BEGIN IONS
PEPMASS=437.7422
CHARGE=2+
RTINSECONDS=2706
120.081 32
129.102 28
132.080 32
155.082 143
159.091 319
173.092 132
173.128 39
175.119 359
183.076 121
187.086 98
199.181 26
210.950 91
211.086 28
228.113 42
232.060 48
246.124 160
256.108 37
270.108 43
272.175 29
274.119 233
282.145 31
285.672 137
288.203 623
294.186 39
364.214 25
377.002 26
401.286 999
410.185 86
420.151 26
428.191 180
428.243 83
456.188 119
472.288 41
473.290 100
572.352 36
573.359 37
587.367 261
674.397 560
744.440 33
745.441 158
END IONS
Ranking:
* Q[Deamidated]ASWIIR | confident, 99%
Modifications: deamidation on Q1; Calculated mass: 873.4709 Da; Protein match: Protein APCDD1 (APCDD1, Q8J025); Observed mass: 873.470 Da; Order not shown by the fragments: none
Identified fragments: 401.286 [y3], 288.203 [y2], 674.397 [y5], 175.119 [y1], 159.091 [imm W], 587.367 [y4], 274.119 [int SW], 246.124 [int SW-28], 745.441 [y6], 285.672 [y4-17^2+], 173.092 [a2], 183.076 [b2-18], 456.188 [b4-18], 270.108 [b3-18], 294.186 [y4^2+], 256.108 [int SW-18], 364.214 [y6-18^2+]

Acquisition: The sample material stems from Homo sapiens. The peptides result from digestion with trypsin. The fragmentation method was HCD.